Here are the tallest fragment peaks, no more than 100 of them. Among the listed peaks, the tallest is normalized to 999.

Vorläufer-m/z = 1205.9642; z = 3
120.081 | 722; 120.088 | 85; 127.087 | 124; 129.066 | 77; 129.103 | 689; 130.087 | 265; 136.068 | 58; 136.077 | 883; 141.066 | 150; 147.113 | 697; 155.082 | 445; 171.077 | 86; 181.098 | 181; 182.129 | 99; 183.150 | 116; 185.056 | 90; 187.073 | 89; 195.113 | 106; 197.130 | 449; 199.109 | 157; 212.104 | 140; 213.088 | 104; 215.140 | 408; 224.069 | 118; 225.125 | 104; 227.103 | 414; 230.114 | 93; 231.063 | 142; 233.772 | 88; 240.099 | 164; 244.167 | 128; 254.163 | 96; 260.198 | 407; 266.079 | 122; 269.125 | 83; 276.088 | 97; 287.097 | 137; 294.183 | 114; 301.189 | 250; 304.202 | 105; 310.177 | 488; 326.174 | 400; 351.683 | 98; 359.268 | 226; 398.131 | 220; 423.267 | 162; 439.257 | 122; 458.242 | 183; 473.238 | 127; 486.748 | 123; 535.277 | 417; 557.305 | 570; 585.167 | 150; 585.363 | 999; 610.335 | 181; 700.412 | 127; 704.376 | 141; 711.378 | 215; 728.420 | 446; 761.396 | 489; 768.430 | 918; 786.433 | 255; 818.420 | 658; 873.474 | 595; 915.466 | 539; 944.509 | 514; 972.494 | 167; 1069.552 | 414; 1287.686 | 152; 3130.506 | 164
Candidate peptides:
1) RPQVETKTEFAYEYVLLDFTLQASSNPEVIK, strong
Modifications: none
Elemental formula: C165H255N39O52
Mass error: +5.5 ppm
Explained intensity: 56%
Bonds covered: 12 of 30
Protein match: Raftlin-2 (RFTN2, Q52LD8)
Residues: 25-55
Measured neutral mass: 3614.871 Da
Assigned peaks: 147.113 [y1]; 260.198 [y2]; 359.268 [y3]; 585.363 [y5]; 786.433 [y7]; 873.474 [y8]; 944.509 [y9]; 254.163 [b2]; 610.335 [b5]; 711.378 [b6]; 1069.552 [b9]; 535.277 [b9^2+]; 1287.686 [b11]; 129.103 [y1-H2O]; 130.087 [y1-NH3]; 768.430 [y7-H2O]; 197.130 [TL-H2O internal]; 199.109 [PE-CO internal]; 212.104 [NP internal]; 215.140 [TL internal]; 227.103 [PE internal]; 326.174 [PEV internal]; 439.257 [PEVI internal]; 120.081 [immonium F]; 136.077 [immonium Y]

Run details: Taxon: Homo sapiens. Peptides were produced with trypsin as the protease. The data were collected using HCD fragmentation.